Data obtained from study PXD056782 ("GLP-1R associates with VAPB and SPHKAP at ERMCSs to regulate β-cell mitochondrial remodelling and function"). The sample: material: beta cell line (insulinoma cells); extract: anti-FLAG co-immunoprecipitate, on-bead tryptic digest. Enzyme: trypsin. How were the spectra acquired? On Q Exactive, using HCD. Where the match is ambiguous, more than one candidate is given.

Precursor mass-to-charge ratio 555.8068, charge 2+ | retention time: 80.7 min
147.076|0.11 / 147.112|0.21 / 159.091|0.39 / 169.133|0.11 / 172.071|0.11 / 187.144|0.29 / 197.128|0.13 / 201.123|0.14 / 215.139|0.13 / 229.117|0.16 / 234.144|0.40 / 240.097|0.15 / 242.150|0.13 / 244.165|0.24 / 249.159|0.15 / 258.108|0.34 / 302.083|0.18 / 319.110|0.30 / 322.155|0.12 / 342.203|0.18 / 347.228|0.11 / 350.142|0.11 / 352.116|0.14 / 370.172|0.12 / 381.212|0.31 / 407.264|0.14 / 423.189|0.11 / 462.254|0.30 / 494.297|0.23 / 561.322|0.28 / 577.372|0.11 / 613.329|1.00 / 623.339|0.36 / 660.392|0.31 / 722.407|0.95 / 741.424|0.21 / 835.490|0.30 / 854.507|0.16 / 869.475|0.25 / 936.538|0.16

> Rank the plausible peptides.
SSTIVEIFSK - 0.99

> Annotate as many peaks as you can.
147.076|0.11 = a2 / 147.112|0.21 = y1 / 159.091|0.39 = none / 169.133|0.11 = none / 172.071|0.11 = none / 187.144|0.29 = none / 197.128|0.13 = none / 201.123|0.14 = none / 215.139|0.13 = none / 229.117|0.16 = none / 234.144|0.40 = y2 / 240.097|0.15 = none / 242.150|0.13 = none / 244.165|0.24 = none / 249.159|0.15 = none / 258.108|0.34 = b3-H2O / 302.083|0.18 = none / 319.110|0.30 = none / 322.155|0.12 = none / 342.203|0.18 = internal IVE / 347.228|0.11 = none / 350.142|0.11 = none / 352.116|0.14 = none / 370.172|0.12 = none / 381.212|0.31 = y3 / 407.264|0.14 = none / 423.189|0.11 = none / 462.254|0.30 = none / 494.297|0.23 = y4 / 561.322|0.28 = none / 577.372|0.11 = none / 613.329|1.00 = none / 623.339|0.36 = y5 / 660.392|0.31 = none / 722.407|0.95 = y6 / 741.424|0.21 = none / 835.490|0.30 = y7 / 854.507|0.16 = none / 869.475|0.25 = none / 936.538|0.16 = y8

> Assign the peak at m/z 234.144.
m/z 234.144 corresponds to y2, i.e. the last 2 residues (SK), charge 1+.